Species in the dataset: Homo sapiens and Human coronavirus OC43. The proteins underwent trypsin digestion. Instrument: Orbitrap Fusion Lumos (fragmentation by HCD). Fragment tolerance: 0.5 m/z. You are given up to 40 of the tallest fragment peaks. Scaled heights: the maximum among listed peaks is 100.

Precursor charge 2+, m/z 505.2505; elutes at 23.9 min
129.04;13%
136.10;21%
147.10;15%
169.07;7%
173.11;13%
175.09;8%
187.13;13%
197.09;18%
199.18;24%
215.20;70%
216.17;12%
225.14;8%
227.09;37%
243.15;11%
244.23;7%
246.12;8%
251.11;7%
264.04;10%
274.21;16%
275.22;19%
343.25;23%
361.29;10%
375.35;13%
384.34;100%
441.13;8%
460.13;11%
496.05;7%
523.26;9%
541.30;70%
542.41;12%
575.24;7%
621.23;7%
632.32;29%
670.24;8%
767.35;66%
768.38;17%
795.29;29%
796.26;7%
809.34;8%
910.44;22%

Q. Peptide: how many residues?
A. 9 residues long.

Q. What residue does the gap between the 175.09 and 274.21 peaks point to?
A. With a residue mass of 99.07, valine (V) matches the gap of 99.12.

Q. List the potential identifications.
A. VDYGDVSVR
Estimated probability: 99%

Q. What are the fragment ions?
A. 175.09 [y_1], 274.21 [y_2], 361.29 [y_3], 460.13 [y_4], 575.24 [y_5], 632.32 [y_6], 795.29 [y_7], 910.44 [y_8], 215.20 [b_2], 343.25 [y_3-H2O], 197.09 [b_2-H2O], 187.13 [a_2], 621.23 [a_6], 136.10 [imm Y], 796.26 [y_7 13C]